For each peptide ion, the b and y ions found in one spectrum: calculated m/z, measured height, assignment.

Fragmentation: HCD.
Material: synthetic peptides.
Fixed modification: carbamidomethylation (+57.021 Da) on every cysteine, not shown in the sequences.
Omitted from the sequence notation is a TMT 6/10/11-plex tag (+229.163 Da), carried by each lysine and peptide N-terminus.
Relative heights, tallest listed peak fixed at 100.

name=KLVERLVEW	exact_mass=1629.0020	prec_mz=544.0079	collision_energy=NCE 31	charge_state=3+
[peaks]
205.097 ... 93 <y_1>
294.218 ... 75 <b_1^2>
334.140 ... 14 <y_2>
350.760 ... 57 <b_2^2>
400.294 ... 64 <b_3^2>
464.815 ... 64 <b_4^2>
542.866 ... 36 <b_5^2>
587.428 ... 7 <b_1>
599.408 ... 21 <b_6^2>
648.942 ... 50 <b_7^2>
702.393 ... 36 <y_5>
713.463 ... 100 <b_8^2>
831.436 ... 39 <y_6>
930.504 ... 43 <y_7>
1043.588 ... 50 <y_8>
$$$$

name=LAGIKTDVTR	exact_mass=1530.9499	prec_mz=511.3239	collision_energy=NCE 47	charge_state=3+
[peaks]
175.119 ... 100 <y_1>
276.167 ... 12 <y_2>
343.254 ... 35 <b_1>
375.235 ... 80 <y_3>
414.291 ... 20 <b_2>
471.313 ... 49 <b_3>
474.787 ... 1 <y_6^2>
490.262 ... 6 <y_4>
521.855 ... 2 <b_6^2>
531.329 ... 1 <y_7^2>
559.840 ... 3 <y_8^2>
579.368 ... 39 <b_7^2>
584.397 ... 13 <b_4>
591.310 ... 7 <y_5>
595.359 ... 6 <y_9^2>
679.426 ... 3 <b_9^2>
948.568 ... 1 <y_6>
1118.673 ... 1 <y_8>
1189.710 ... 2 <y_9>
$$$$

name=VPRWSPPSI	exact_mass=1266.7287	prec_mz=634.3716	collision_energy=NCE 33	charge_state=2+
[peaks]
132.102 ... 3 <y_1>
219.134 ... 4 <y_2>
316.187 ... 15 <y_3>
329.239 ... 71 <b_1>
384.740 ... 3 <b_4^2>
413.239 ... 100 <y_4>
428.256 ... 31 <b_5^2>
476.782 ... 10 <b_6^2>
525.308 ... 25 <b_7^2>
568.824 ... 39 <b_8^2>
582.393 ... 6 <b_3>
768.472 ... 4 <b_4>
855.504 ... 22 <b_5>
939.505 ... 73 <y_8>
$$$$

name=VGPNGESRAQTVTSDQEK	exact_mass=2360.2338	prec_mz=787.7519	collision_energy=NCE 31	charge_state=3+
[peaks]
329.239 ... 55 <b_1>
376.276 ... 37 <y_1>
386.260 ... 22 <b_2>
468.745 ... 4 <y_6^2>
505.318 ... 10 <y_2>
513.780 ... 18 <b_8^2>
549.299 ... 4 <b_9^2>
597.356 ... 8 <b_4>
613.328 ... 4 <b_10^2>
633.377 ... 73 <y_3>
654.377 ... 6 <b_5>
663.852 ... 10 <b_11^2>
713.386 ... 12 <b_12^2>
748.404 ... 12 <y_4>
763.910 ... 10 <b_13^2>
783.420 ... 65 <b_6>
789.918 ... 86 <y_12^2>
835.436 ... 18 <y_5>
864.939 ... 100 <b_15^2>
870.452 ... 6 <b_7>
882.950 ... 6 <y_14^2>
928.969 ... 8 <b_16^2>
936.484 ... 35 <y_6>
988.498 ... 16 <y_16^2>
993.490 ... 20 <b_17^2>
1017.008 ... 82 <y_17^2>
1035.552 ... 10 <y_7>
1136.600 ... 8 <y_8>
1335.695 ... 6 <y_10>
$$$$

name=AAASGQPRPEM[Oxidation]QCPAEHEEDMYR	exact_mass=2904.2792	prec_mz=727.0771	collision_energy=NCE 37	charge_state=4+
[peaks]
175.119 ... 52 <y_1>
301.207 ... 20 <b_1>
338.182 ... 7 <y_2>
372.244 ... 15 <b_2>
443.282 ... 21 <b_3>
469.223 ... 66 <y_3>
484.777 ... 30 <b_8^2>
490.201 ... 75 <y_7^2>
530.314 ... 23 <b_4>
554.722 ... 12 <y_8^2>
584.250 ... 26 <y_4>
587.335 ... 24 <b_5>
597.825 ... 47 <b_10^2>
638.767 ... 37 <y_10^2>
671.343 ... 52 <b_11^2>
688.658 ... 8 <b_17^3>
713.292 ... 61 <y_5>
715.394 ... 27 <b_6>
735.372 ... 55 <b_12^2>
813.029 ... 19 <b_20^3>
815.387 ... 49 <b_13^2>
842.335 ... 100 <y_6>
899.432 ... 16 <b_15^2>
963.954 ... 33 <b_16^2>
969.377 ... 6 <y_15^2>
979.394 ... 85 <y_7>
1108.436 ... 40 <y_8>
1179.474 ... 15 <y_9>
1276.526 ... 56 <y_10>
$$$$

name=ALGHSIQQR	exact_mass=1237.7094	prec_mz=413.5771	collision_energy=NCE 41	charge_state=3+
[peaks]
175.119 ... 59 <y_1>
301.207 ... 48 <b_1>
303.178 ... 8 <y_2>
304.690 ... 8 <b_4^2>
348.206 ... 7 <b_5^2>
413.220 ... 7 <y_7^2>
414.291 ... 44 <b_2>
431.236 ... 19 <y_3>
471.313 ... 100 <b_3>
544.320 ... 14 <y_4>
608.372 ... 4 <b_4>
631.352 ... 28 <y_5>
$$$$